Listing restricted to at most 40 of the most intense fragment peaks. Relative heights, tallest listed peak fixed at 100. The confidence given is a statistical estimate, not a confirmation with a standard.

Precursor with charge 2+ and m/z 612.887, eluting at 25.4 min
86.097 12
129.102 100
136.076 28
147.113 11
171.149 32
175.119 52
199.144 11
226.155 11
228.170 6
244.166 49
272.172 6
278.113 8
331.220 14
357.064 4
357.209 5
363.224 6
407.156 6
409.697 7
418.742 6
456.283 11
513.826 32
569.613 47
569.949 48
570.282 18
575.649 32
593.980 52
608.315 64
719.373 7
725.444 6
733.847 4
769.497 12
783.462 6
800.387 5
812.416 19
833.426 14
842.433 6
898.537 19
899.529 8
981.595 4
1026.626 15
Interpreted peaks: 147.113 [y(1) +K], 244.166 [y(2) +P], 769.497 [y(7)], 898.537 [y(8) +E], 1026.626 [y(9) +K], 513.826 [y(9)++], 199.144 [b(2) +VV], 456.283 [b(4) +KE], 129.102 [y(1)-H2O], 226.155 [y(2)-H2O], 418.742 [b(8)-NH3++], 171.149 [a(2)], 86.097 [imm(L/I)]
What it could be:
1. VVKEVANLKPK, high
Mods: none
Formula: C56H101N15O15
Backbone bonds with an ion: 5 of 10
Precursor neutral mass: 1223.759 Da
Residues the ladder does not order: V5-K9

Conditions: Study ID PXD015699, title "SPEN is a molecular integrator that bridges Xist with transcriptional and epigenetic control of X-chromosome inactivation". Taxonomy: Mus musculus. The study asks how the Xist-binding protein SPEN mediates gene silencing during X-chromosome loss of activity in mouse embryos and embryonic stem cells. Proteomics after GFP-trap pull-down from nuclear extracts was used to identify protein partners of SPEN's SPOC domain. The sample: material: nuclear extract; extract: GFP-trap immunoprecipitate. Digest: trypsin. The mass spectrometer used was Q Exactive HF-X, with HCD as the fragmentation method.